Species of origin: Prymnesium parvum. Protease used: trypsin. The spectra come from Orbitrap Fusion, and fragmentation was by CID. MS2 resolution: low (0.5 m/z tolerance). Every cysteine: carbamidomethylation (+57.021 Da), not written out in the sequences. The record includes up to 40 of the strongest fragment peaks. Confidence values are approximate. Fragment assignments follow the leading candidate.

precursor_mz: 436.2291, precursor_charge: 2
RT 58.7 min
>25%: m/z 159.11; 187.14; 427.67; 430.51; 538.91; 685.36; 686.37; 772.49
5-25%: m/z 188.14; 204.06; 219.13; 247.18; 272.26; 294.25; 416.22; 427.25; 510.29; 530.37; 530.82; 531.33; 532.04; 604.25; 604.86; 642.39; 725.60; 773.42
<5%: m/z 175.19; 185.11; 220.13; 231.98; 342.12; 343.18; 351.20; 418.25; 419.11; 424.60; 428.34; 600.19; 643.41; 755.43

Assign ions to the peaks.
159.11 a2; 187.14 b2; 294.25 y2; 427.25 precursor-H2O 2+; 685.36 y5; 686.37 y5 13C; 755.43 y6-NH3; 772.49 y6; 773.42 y6 13C

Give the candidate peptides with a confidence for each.
VSYEVFK
Estimated probability: 85%

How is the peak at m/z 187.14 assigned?
m/z 187.14, ion b2, the first 2 residues (VS), charge 1+.

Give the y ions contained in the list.
y2, y5 and y6.

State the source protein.
EF-hand domain-containing protein (AB1Y20_002862, A0AB34JD04), residues 135 to 141.